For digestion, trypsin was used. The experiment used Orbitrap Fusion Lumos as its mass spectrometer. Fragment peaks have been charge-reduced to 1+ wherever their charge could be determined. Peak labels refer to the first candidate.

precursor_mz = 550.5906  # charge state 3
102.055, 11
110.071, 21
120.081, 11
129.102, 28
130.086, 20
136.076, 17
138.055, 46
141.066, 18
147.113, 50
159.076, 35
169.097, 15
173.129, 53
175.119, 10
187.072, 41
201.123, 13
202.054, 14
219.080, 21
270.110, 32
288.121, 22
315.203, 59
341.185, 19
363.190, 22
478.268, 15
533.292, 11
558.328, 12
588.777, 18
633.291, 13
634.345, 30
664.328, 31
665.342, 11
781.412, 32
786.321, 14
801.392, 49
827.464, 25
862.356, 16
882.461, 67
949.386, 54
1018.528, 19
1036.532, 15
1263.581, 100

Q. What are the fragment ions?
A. 147.113 y(1)+ +K, 315.203 y(3)+ +PA, 478.268 y(4)+ +Y, 664.328 y(6)+ +GE, 801.392 y(7)+ +H, 588.777 y(11)++, 1263.581 y(12)+ +S, 187.072 b(2)+ +GE, 288.121 b(3)+ +T, 129.102 y(1)-H2O+, 130.086 y(1)-NH3+, 201.123 y(2)-NH3+, 270.110 b(3)-H2O+, 159.076 a(2)+, 169.097 int(PA), 102.055 Imm-E, 110.071 Imm-H, 120.081 Imm-F, 136.076 Imm-Y

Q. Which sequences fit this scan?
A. GETVSGGNFHGEYPAK (prob. 99%)

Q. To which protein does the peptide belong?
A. Histidine ammonia-lyase (HAL, P42357), residues 436 to 451.